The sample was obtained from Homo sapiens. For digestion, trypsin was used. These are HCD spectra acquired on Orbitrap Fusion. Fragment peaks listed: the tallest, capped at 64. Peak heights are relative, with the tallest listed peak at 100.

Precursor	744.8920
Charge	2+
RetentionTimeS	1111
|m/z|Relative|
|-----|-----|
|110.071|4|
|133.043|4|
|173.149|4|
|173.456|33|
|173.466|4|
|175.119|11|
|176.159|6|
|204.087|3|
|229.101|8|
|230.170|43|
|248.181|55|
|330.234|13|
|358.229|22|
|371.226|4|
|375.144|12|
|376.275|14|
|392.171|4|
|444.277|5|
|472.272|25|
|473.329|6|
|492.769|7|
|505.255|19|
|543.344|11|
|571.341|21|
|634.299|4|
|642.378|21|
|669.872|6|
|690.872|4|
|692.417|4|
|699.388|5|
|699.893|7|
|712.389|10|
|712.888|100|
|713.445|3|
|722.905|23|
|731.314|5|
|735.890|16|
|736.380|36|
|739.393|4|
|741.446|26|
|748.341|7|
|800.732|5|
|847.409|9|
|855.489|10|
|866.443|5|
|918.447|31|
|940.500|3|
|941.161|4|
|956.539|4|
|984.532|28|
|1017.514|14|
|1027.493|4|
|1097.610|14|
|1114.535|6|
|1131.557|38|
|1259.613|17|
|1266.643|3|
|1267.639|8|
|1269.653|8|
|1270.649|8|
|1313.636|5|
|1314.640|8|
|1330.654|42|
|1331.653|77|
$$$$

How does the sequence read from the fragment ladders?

The neutral mass calculated from the precursor m/z 744.8920 and charge 2+ is 1487.769 Da.

y series from the C-terminal end, starting value H2O + H+ (19.018):
y1 175.119: +156.101 = R
y3 392.171: +217.052 = a gap that may be C(+57.02) + G (this step gives no order)
y4 505.255: +113.084 = L/I
y5 634.299: +129.044 = E
y6 748.341: +114.042 = N
y7 847.409: +99.068 = V
y8 918.447: +71.038 = A
y9 1017.514: +99.067 = V
y10 1131.557: +114.043 = N
Delta mass, final y ion to intact peptide (MH+): 357.22 = Q with the terminal +229.16

b series, N-terminal residue first, counted from a proton (1.007):
b1 358.229: +357.222 = Q with the terminal +229.16
b2 472.272: +114.043 = N
b3 571.341: +99.069 = V
b4 642.378: +71.037 = A
b5 741.446: +99.068 = V
b6 855.489: +114.043 = N
b7 984.532: +129.043 = E
b8 1097.610: +113.078 = L/I
Step from the final b ion to the whole peptide (MH+ - H2O): 373.16 = a gap, left open

That gives [+229.1629]-QNVAVNEL(217.052 Da)R; these steps do not settle the rest. Leu and Ile weigh the same, so both are written L.

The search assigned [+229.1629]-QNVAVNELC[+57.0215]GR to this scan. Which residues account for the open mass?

217.052 = C[+57.0215]G (calculated 217.052)
Total: 1487.772 Da calculated, 1487.769 Da from the precursor.

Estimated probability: 0.99
Peak identities: 133.043 [imm C(cam)]; 175.119 [y1]; 230.170 [whole tag]; 330.234 [a1]; 358.229 [b1]; 375.144 [y3-NH3]; 392.171 [y3]; 444.277 [a2]; 472.272 [b2]; 505.255 [y4]; 543.344 [a3]; 571.341 [b3]; 634.299 [y5]; 642.378 [b4]; 731.314 [y6-NH3]; 735.890 [p-H2O++]; 736.380 [p-NH3++]; 741.446 [b5]; 748.341 [y6]; 847.409 [y7]; 855.489 [b6]; 918.447 [y8]; 956.539 [a7]; 984.532 [b7]; 1017.514 [y9]; 1097.610 [b8]; 1114.535 [y10-NH3]; 1131.557 [y10]